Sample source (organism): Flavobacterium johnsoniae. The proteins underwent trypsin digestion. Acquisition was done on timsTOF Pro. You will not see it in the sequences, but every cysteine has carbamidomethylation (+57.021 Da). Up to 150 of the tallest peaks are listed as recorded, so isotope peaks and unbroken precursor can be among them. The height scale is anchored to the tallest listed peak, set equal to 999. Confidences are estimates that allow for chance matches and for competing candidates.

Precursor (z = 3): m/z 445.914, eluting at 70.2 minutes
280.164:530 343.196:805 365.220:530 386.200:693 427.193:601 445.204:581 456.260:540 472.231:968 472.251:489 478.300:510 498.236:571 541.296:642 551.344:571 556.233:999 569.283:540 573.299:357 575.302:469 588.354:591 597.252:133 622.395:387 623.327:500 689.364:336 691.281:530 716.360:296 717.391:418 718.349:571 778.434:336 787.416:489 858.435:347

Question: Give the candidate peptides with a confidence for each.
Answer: DVKEPFAALAFK
Match probability: 99%
Other contenders: n/a

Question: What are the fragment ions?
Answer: b3+ = 343.196, y3+ = 365.220, int. EPFA = 445.204, b4+ = 472.231, y4+ = 478.300, a5+ = 541.296, b5+ = 569.283, b6+ = 716.360, b8+ = 858.435

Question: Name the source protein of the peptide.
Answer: Elongation factor G (fusA, A0A1M5L9A9), residues 323 to 334.